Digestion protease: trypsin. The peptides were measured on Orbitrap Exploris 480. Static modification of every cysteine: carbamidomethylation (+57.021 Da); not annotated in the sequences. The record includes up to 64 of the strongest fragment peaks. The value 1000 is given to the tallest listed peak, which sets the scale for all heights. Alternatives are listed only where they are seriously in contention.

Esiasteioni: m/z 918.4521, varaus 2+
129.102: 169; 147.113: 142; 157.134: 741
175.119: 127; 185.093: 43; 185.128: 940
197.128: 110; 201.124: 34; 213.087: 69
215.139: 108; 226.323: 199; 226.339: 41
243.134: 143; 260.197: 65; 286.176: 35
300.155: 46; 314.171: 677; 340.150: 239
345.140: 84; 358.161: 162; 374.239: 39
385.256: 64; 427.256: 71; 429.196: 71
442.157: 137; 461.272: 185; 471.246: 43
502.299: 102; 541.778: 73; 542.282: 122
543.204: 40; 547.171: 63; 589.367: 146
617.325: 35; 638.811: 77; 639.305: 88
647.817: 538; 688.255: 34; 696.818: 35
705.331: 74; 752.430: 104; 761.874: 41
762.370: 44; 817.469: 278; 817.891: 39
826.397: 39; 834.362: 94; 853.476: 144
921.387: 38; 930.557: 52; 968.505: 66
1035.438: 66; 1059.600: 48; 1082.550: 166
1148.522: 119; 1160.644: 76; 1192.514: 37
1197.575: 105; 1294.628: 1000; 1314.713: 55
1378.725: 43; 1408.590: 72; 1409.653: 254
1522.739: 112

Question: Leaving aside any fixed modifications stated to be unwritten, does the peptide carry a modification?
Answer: No reportable modification.

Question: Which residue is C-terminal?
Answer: It is lysine (K).

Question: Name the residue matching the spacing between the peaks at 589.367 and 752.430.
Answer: The spacing comes out at 163.063. That corresponds to tyrosine (Y), residue mass 163.063.

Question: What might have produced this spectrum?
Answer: ALELDPDNDTYKSNLK
Certainty: confident, 99%

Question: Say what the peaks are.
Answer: [(147.113, "y1"), (260.197, "y2"), (374.239, "y3"), (461.272, "y4"), (589.367, "y5"), (752.430, "y6"), (853.476, "y7"), (968.505, "y8"), (1082.550, "y9"), (541.778, "y9 2+"), (1197.575, "y10"), (1294.628, "y11"), (647.817, "y11 2+"), (1409.653, "y12"), (705.331, "y12 2+"), (1522.739, "y13"), (761.874, "y13 2+"), (826.397, "y14 2+"), (185.128, "b2"), (314.171, "b3"), (427.256, "b4"), (542.282, "b5"), (129.102, "y1-H2O"), (638.811, "y11-H2O 2+"), (639.305, "y11-NH3 2+"), (696.818, "y12-NH3 2+"), (157.134, "a2"), (286.176, "a3"), (185.093, "int. DP-CO"), (213.087, "int. DP"), (215.139, "int. LE-CO"), (243.134, "int. LE"), (340.150, "int. ELD-H2O"), (358.161, "int. ELD"), (442.157, "int. DPDN"), (471.246, "int. LELD"), (543.204, "int. PDNDT"), (762.370, "y13 2+ 13C")]

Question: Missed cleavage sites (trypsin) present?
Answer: 1; cleavage was missed after K12.

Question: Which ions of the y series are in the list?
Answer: y1, y2, y3, y4, y5, y6, y7, y8, y9, y10, y11, y12, y13 and y14.

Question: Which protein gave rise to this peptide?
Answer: Small glutamine-rich tetratricopeptide repeat-containing protein alpha (Sgta, O70593), residues 185 to 200.